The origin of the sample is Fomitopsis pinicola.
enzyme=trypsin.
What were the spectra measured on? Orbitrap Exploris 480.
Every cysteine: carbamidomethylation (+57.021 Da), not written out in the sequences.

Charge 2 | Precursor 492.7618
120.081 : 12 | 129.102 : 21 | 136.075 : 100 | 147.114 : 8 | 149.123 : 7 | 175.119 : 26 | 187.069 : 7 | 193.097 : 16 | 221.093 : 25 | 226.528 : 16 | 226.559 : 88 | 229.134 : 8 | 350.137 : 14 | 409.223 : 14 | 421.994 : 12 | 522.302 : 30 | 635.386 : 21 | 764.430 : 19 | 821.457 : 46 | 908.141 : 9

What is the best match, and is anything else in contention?
1) YGEIIYAR	0.99

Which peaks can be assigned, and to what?
- 136.075: Imm-Y
- 175.119: y1
- 193.097: a2
- 221.093: b2
- 350.137: b3
- 409.223: y3
- 522.302: y4
- 635.386: y5
- 764.430: y6
- 821.457: y7

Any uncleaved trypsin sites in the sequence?
No.

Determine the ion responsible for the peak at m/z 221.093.
Ion: b2. m/z: 221.093. Corresponds to the first 2 residues (YG), charge 1+.

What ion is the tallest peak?
The peak at m/z 136.075 is assigned to Imm-Y, which represents the immonium ion of tyrosine.